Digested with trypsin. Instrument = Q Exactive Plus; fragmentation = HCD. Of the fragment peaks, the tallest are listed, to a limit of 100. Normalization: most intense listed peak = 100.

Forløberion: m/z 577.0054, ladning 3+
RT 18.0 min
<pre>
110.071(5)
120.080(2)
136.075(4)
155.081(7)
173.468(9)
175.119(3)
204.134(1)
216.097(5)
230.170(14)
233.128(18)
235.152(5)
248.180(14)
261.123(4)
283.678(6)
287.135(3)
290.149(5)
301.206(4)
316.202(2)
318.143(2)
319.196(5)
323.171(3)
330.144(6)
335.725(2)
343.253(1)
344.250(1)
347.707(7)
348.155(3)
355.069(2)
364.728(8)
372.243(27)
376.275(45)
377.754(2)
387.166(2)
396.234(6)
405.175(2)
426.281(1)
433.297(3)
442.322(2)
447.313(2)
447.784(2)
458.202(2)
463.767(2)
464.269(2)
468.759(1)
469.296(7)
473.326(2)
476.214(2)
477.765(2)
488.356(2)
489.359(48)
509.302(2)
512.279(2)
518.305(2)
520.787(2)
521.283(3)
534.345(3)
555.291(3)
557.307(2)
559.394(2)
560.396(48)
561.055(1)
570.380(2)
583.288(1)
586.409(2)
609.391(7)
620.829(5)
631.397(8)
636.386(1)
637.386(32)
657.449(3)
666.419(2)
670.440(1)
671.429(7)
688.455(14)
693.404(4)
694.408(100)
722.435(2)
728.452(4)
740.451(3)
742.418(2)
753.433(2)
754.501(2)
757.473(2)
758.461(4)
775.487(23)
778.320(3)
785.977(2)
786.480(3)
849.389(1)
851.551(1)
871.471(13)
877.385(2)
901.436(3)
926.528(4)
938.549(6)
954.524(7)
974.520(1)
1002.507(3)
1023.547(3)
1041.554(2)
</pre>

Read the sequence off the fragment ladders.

Precursor neutral mass is 1727.994 Da (m/z 577.0054, charge state 3+).

Reading from the C-terminal end, the y series starts at water plus a proton (19.018):
y1 376.275: +357.257 = K(+229.16)
y2 489.359: +113.084 = L/I
y3 560.396: +71.037 = A
y4 688.455: +128.059 = Q
y5 775.487: +87.032 = S
y6 938.549: +163.062 = Y
Delta (MH+ - last y): 790.45 = a gap, not read here

b series | from N-terminus | start H+ (1.007):
b1 301.206: +300.199 = A with the terminal +229.16
b2 372.243: +71.037 = A
b3 469.296: +97.053 = P
b5 637.386: +168.090 = maybe A + P; order not shown
b6 694.408: +57.022 = G
b8 954.524: +260.116 = maybe L/I + M(+15.99), or P + Y; order not shown
b9 1041.554: +87.030 = S

Given the precursor mass, the b ion at 694.408 and the y ion at 938.549 break bonds that are 97.05 apart: P

The steps fix [TMT6plex]-AAP<168.090>GPYSQALK[TMT6plex], where a mass stands for residues that they leave open. L is written for L/I.

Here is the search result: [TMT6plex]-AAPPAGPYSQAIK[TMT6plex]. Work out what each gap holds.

168.090: PA, 168.090 by calculation
Whole peptide: calculated 1727.998 Da, measured 1727.994.

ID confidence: 99%
Fragment assignments: y1 at 376.275 | y2 at 489.359 | y3 at 560.396 | y4 at 688.455 | y5 at 775.487 | y6 at 938.549 | y7²⁺ at 518.305 | b1 at 301.206 | b2 at 372.243 | b3 at 469.296 | b5 at 637.386 | b6 at 694.408 | b8 at 954.524 | b9 at 1041.554 | y4-H2O at 670.440 | y4-NH3 at 671.429 | y5-H2O at 757.473 | y5-NH3 at 758.461 | y7-H2O²⁺ at 509.302 | b9-H2O at 1023.547 | a2 at 344.250 | a5 at 609.391 | a8 at 926.528 | int GP at 155.081 | int SQ at 216.097 | int PY-CO at 233.128 | int PY at 261.123 | int SQA at 287.135 | int GPY at 318.143 | int PPAG at 323.171 | int PYS-H2O at 330.144 | int PYS at 348.155 | int GPYS at 405.175 | int PYSQ at 476.214 | int PPAGPY at 583.288 | imm Y at 136.075 | tag ion at 230.170